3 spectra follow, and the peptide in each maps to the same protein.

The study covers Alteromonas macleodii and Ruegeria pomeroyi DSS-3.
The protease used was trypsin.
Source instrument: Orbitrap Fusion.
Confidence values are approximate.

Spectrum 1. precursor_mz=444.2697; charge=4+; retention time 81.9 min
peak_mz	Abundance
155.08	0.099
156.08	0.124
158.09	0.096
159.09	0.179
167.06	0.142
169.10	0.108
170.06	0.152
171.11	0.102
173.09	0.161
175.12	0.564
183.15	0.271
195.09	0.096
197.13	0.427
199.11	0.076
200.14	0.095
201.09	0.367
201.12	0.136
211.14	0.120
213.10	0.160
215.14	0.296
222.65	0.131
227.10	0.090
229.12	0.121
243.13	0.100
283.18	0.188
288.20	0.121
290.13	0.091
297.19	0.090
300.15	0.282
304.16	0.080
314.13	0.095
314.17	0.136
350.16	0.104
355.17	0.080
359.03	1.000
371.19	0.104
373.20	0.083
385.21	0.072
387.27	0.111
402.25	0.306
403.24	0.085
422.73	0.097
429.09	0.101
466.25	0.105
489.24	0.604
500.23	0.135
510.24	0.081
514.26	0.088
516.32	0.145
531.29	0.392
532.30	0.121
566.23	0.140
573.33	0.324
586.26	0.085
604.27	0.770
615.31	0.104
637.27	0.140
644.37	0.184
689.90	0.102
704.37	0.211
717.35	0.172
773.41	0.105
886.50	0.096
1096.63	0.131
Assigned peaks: y1-17 at 158.09 | y1 at 175.12 | b2 at 197.13 | int KPG at 283.18 | y2 at 288.20 | int PAK at 297.19 | y3-17 at 385.21 | y3 at 402.25 | y4-17 at 514.26 | y4 at 531.29 | y5 at 644.37 | y12^2 at 689.90 | y6 at 773.41 | y7 at 886.50 | y9 at 1096.63
Proposed sequence: VPAKPGKPILEIENLR - confident, 99%

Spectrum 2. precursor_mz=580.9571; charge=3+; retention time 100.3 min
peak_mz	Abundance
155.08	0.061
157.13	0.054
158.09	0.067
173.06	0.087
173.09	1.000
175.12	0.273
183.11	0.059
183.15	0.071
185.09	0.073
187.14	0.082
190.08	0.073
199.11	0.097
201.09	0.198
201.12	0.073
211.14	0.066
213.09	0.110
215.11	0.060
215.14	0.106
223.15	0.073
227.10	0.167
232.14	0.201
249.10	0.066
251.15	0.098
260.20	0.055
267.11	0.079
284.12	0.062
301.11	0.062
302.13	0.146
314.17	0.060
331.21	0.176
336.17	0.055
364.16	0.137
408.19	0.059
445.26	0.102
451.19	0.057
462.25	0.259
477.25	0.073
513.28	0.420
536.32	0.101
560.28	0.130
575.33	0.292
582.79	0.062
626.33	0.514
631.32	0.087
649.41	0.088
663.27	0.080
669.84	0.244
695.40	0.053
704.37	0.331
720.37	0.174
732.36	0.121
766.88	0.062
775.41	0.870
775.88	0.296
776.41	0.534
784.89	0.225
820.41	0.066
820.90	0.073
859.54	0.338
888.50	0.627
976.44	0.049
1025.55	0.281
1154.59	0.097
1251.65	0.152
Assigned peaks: b2-18 at 155.08 | y1-17 at 158.09 | b2 at 173.09 | y1 at 175.12 | int SP at 185.09 | int PE-28 at 199.11 | int AE at 201.09 | y2-17 at 215.11 | int HL-28 at 223.15 | int PE at 227.10 | y2 at 232.14 | int EH-18 at 249.10 | int HL at 251.15 | int EH at 267.11 | b3-18 at 284.12 | b3 at 302.13 | y3 at 331.21 | int PEH at 364.16 | int SPEH at 451.19 | y4 at 462.25 | y9^2 at 513.28 | y5 at 575.33 | y11^2 at 626.33 | y12^2 at 669.84 | y6 at 704.37 | y13^2 at 720.37 | y7 at 775.41 | y14-18^2 at 775.88 | y14^2 at 784.89 | y15^2 at 820.41 | y8 at 888.50 | y9 at 1025.55 | y11 at 1251.65
Proposed sequence: TAETSPEHLAELMVGR - confident, 99%

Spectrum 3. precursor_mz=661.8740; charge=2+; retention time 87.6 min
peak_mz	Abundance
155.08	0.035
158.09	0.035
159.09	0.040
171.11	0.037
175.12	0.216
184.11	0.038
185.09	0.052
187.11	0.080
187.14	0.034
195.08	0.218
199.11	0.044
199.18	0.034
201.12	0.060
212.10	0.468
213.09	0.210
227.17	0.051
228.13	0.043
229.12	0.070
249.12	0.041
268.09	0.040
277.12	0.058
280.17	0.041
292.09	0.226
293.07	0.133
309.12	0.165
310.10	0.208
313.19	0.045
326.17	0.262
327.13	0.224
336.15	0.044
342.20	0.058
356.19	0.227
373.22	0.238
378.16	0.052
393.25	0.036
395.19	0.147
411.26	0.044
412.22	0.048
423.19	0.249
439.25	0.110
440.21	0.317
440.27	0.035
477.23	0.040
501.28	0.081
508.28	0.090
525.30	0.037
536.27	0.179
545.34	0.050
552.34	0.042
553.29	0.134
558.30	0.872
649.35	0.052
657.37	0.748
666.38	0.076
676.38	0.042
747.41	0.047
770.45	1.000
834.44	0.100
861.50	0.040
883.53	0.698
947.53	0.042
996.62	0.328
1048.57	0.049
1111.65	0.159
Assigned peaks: y1-17 at 158.09 | int PT-28 at 171.11 | y1 at 175.12 | a2 at 184.11 | int PD-28 at 185.09 | b2-17 at 195.08 | int PT at 199.11 | int LL-28 at 199.18 | int DL-28 at 201.12 | b2 at 212.10 | int PD at 213.09 | int LL at 227.17 | int DL at 229.12 | b3-18 at 309.12 | b3-17 at 310.10 | int PDL at 326.17 | b3 at 327.13 | int DLL at 342.20 | y3-17 at 356.19 | y3 at 373.22 | a4 at 412.22 | b4-17 at 423.19 | int PDLL at 439.25 | b4 at 440.21 | y4 at 501.28 | a5 at 525.30 | b5-17 at 536.27 | int PDLLL at 552.34 | b5 at 553.29 | y5 at 558.30 | b6-17 at 649.35 | y6 at 657.37 | b6 at 666.38 | y7 at 770.45 | y8 at 883.53 | y9 at 996.62 | y10 at 1111.65
Proposed sequence: NPDLLLVGQPTR - confident, 99%

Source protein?
Sugar ABC transporter, ATP-binding protein (SPO0378, Q5LXG3, Ruegeria pomeroyi).

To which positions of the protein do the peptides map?
TAETSPEHLAELMVGR (225-240), VPAKPGKPILEIENLR (249-264), NPDLLLVGQPTR (423-434).

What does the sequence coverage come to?
44 out of 509 residues (9%).